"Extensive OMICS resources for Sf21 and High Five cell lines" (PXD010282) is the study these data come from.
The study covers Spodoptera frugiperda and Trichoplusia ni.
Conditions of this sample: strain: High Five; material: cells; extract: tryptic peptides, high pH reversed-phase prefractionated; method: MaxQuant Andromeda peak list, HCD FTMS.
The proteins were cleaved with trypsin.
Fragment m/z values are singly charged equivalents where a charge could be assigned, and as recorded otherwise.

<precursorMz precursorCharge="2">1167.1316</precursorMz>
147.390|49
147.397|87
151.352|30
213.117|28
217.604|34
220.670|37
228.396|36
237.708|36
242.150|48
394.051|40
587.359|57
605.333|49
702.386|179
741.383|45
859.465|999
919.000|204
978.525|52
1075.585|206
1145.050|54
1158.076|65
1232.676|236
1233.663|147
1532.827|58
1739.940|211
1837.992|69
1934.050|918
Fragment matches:
y7 859.465
y17 1934.050
y10 1232.676
y15 1739.940
y16++ 919.000
internal PPPPVV 587.359
internal PPPVVD 605.333
b2 242.150
Suggested sequence: LQASPPPPVVDPYIPPVYQQK
Confidence: 0.90
Next best: none found
Elemental formula: C111H169N25O30
Backbone bonds with an ion: 6 of 20
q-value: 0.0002
From protein: Protein lap4 isoform X1 (LOC113496801, A0A7E5VUW9)
Organism: Trichoplusia ni
Order taken from the database: L1-Q2, A3-S4, P7-D11, P12-I14, P15-K21